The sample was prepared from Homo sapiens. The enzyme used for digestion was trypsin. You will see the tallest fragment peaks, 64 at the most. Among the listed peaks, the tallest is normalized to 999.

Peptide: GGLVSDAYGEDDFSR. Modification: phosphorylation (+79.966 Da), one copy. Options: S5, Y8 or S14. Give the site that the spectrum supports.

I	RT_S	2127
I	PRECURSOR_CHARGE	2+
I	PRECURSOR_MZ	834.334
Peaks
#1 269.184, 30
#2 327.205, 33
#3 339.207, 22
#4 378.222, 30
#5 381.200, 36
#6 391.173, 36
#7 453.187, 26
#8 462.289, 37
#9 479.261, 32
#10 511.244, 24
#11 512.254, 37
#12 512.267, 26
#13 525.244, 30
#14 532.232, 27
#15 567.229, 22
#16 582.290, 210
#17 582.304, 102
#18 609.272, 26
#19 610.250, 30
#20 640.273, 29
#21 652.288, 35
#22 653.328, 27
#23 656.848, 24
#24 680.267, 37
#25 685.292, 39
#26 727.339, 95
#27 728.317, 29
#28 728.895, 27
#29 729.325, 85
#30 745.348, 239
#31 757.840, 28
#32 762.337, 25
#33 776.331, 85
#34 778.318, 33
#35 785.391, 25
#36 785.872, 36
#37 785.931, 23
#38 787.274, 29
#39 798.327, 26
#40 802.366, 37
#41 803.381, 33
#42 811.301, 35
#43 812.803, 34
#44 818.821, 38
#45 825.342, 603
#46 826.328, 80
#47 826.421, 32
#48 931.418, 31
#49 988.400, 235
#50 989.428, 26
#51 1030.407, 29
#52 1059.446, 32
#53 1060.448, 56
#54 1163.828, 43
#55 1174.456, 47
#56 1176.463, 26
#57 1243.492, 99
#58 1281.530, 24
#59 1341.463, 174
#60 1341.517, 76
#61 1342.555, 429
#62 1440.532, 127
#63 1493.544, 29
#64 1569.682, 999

Evidence: b7 at 680.267, y8 at 988.400 and y10 at 1174.456. Fits S5. Does not fit Y8. The modification must be on S5, not on S14, to fit b7 at 680.267, y8 at 988.400 and y10 at 1174.456. The modification sits at S5, so the peptide is GGLVS(ph)DAYGEDDFSR.

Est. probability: 99%
Peaks accounted for:
b4: 327.205
b6-H3PO4: 511.244
b7-H3PO4: 582.290
b7: 680.267
y13-H3PO4(2+): 728.317
b8-H3PO4: 745.348
b9-H3PO4: 802.366
y7: 825.342
b10-H3PO4: 931.418
y8: 988.400
y9: 1059.446
y10: 1174.456
y11-H3PO4: 1243.492
y11: 1341.463
y12-H3PO4: 1342.555
y12: 1440.532
b14: 1493.544